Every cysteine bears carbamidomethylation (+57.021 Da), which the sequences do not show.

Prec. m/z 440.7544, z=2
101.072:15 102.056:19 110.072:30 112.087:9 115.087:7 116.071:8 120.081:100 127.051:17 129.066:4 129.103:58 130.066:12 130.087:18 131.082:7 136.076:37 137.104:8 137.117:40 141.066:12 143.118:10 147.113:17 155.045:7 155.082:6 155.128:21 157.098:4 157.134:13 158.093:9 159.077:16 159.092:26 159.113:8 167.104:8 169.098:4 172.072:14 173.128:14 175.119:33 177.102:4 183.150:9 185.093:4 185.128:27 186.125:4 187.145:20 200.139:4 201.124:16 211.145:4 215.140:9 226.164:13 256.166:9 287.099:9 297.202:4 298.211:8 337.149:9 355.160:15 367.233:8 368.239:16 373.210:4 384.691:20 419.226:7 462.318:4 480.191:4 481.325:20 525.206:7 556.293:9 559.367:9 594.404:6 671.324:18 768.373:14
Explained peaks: 155.128 y1 +K[Label:13C(6)15N(2)], 226.164 y2 +A, 297.202 y3 +A, 368.239 y4 +A, 481.325 y5 +I, 594.404 y6 +I, 172.072 b2 +GN, 287.099 b3 +D, 137.117 y1-H2O, 155.045 b2-NH3
Top candidate: GNDIIAAAK[Label:13C(6)15N(2)]
Confidence in the match: strong, 90%
Lower-ranked matches: -
Mods: a heavy SILAC label on K9
Chemical formula: C31[13C]6H65N9[15N]2O13
Monoisotopic mass: 879.4905 Da
Precursor mass error: +4.2 ppm
Explained intensity: 16%
Cleavages seen: 7 of 8
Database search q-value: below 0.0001
Observed mass: 879.494 Da

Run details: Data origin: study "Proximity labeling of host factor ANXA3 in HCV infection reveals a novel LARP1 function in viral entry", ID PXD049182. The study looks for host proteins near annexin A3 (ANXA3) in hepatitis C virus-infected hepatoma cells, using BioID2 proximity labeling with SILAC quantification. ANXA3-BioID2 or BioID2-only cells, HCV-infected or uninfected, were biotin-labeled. Sample conditions: organism: Homo sapiens; hepatitis C virus; strain: Huh7.5; material: cell lysate streptavidin pull-down; extract: biotinylated proteins, streptavidin enrichment, in-gel trypsin digest. The peptides come from proteins digested with trypsin. Spectra were acquired by HCD fragmentation; the instrument was Q Exactive.